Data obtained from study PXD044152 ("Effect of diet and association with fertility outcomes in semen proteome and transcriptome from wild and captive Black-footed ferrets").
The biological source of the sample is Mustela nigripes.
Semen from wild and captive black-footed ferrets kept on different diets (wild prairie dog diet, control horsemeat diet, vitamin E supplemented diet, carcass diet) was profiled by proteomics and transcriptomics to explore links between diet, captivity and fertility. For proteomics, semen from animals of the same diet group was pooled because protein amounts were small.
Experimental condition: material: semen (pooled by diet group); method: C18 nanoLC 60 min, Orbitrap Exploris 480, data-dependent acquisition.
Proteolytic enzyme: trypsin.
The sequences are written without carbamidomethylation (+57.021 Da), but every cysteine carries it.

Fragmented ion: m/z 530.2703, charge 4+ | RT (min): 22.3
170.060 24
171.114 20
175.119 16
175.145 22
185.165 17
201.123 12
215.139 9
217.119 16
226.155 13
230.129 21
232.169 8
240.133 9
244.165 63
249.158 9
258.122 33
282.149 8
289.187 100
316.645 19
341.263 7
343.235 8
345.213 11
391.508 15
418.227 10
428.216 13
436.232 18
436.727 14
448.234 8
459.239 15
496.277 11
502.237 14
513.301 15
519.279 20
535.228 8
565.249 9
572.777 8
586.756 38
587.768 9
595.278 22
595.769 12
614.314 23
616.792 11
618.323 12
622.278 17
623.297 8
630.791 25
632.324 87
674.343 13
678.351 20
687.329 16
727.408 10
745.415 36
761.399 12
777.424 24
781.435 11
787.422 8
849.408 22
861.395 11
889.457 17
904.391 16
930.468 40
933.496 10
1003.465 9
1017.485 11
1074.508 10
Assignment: WAVSEVQHHDAIIGTETPK
Estimated confidence: high
Runners-up: none close
PTMs: none | Chemical formula: C94H144N26O30 | Precursor error: -1.0 ppm | Matched intensity: 35% | Bond coverage: 8 of 18 | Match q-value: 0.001 | Precursor neutral mass: 2117.052 Da
Fragment ions:
- 244.165: y2
- 345.213: y3
- 632.324: y6
- 745.415: y7
- 258.122: b2
- 1074.508: b9
- 595.278: b10++
- 630.791: b11++
- 687.329: b12++
- 226.155: y2-H2O
- 614.314: y6-H2O
- 586.756: b10-NH3++
- 622.278: b11-NH3++
- 230.129: a2